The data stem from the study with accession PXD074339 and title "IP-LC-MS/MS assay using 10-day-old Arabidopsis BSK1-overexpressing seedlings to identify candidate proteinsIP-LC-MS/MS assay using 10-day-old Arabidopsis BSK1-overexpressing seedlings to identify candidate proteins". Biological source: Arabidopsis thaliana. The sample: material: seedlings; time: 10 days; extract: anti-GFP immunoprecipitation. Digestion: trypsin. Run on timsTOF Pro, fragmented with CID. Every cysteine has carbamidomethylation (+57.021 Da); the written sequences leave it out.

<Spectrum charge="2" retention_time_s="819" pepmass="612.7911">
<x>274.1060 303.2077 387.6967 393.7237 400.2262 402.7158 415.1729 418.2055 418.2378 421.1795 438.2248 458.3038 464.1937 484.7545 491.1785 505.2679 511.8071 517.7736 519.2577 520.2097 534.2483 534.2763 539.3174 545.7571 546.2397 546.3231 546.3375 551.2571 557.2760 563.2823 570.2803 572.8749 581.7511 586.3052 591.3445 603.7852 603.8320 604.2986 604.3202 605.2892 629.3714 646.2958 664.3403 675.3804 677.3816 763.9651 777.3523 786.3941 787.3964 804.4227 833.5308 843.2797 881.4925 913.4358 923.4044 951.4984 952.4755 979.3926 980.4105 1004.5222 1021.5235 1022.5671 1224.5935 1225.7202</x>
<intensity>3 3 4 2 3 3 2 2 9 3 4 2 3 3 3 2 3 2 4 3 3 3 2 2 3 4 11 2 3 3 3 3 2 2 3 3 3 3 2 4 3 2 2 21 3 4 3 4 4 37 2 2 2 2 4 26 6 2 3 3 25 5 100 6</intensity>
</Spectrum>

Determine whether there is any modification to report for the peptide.
None to report.

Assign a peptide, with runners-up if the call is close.
SDAFEEKDGVK, high, 99%

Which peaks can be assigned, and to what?
274.1060 [b3] | 303.2077 [y3] | 400.2262 [y4-H2O] | 402.7158 [y7++] | 418.2378 [y4] | 421.1795 [b4] | 546.3231 [y5] | 603.7852 [precursor-H2O++] | 604.2986 [precursor-NH3++] | 675.3804 [y6] | 787.3964 [y7-NH3] | 804.4227 [y7] | 951.4984 [y8] | 1004.5222 [y9-H2O] | 1224.5935 [precursor]